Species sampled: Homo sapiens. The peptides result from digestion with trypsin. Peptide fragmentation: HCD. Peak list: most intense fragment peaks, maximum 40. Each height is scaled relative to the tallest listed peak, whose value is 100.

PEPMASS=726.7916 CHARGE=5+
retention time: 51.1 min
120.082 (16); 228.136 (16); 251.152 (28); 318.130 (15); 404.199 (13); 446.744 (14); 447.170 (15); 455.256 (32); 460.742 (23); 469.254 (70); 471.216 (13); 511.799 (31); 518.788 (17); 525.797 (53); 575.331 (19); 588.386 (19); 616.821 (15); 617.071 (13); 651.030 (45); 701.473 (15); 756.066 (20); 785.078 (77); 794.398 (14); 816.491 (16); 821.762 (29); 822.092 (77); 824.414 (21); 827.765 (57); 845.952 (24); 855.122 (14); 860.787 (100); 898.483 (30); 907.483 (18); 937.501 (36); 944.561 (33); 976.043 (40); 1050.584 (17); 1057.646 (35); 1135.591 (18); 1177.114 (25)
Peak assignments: 588.386 is y5+ | 701.473 is y6+ +I | 944.561 is y8+ +QD | 1057.646 is y9+ +I | 976.043 is y17++ | 651.030 is y17+++ | 756.066 is y20+++ +AED | 1177.114 is y21++ +S | 785.078 is y21+++ | 827.765 is y22+++ +Q | 860.787 is y23+++ +V | 898.483 is y24+++ +I | 251.152 is b2+ +LH | 824.414 is b7+ | 937.501 is b8+ +L | 469.254 is b8++ | 1050.584 is b9+ +I | 525.797 is b9++ | 575.331 is b10++ +V | 404.199 is b7-NH3++ | 460.742 is b8-NH3++ | 228.136 is internal-VQ
Call: LHKEMGQLIVQSAEDPEKSESHVIQDIALKTR
Probability correct: 0.90
Elemental formula: C156H261N45O52S
Matched intensity: 67%
Cleavages seen: 12 of 31
Protein match: DENN domain-containing protein 10 (DENND10, Q8TCE6)
Location: 275-306
Taxon: Homo sapiens